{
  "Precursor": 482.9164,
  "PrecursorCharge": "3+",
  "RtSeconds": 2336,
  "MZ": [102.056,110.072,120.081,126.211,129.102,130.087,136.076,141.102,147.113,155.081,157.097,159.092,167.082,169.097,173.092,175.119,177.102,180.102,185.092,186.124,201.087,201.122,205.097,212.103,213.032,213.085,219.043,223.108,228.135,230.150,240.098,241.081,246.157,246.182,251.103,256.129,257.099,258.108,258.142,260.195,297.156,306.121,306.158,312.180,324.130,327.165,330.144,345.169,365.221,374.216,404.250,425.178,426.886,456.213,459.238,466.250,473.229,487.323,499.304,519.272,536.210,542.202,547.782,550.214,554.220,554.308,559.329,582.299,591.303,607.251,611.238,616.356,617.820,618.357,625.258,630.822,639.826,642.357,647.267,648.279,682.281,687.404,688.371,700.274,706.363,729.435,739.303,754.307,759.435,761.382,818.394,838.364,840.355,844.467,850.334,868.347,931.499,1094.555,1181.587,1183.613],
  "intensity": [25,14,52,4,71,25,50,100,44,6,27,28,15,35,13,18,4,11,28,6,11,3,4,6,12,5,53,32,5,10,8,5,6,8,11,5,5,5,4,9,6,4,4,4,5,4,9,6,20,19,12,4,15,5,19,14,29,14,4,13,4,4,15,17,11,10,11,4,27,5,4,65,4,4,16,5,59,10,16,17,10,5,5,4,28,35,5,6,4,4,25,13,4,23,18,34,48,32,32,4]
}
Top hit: APPSYSDLGK(cam)QAR, probability 90%
Mods: carbamidomethylation on K10
Elemental formula: C62H99N19O21
Calculated mass: 1445.7263 Da
Precursor mass error: +0.7 ppm
Matched intensity: 42%
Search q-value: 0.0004
Protein: Voltage-dependent anion-selective channel (porin, Q94920)
Position in protein: 2-14
Peak identities: immonium Y at 136.076; a2 at 141.102; b2 at 169.097; y1 at 175.119; y2 at 246.157; y6^2 at 365.221; y3 at 374.216; y11^3 at 426.886; y12^3 at 459.238; y8^2 at 466.250; y9^2 at 547.782; internal-PSYSD at 550.214; y4 at 559.329; y10-18^2 at 582.299; y10^2 at 591.303; y5 at 616.356; y11-18^2 at 630.822; y11^2 at 639.826; internal-PPSYSD at 647.267; y6 at 729.435; y7 at 844.467; y8 at 931.499; y9 at 1094.555; y10 at 1181.587

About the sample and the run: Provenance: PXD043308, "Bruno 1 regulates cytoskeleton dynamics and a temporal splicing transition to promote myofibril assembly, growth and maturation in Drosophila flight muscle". The sample is from Drosophila melanogaster. The sample: material: flight muscle. The peptides result from digestion with trypsin. Acquisition details: instrument Q Exactive HF, fragmentation HCD.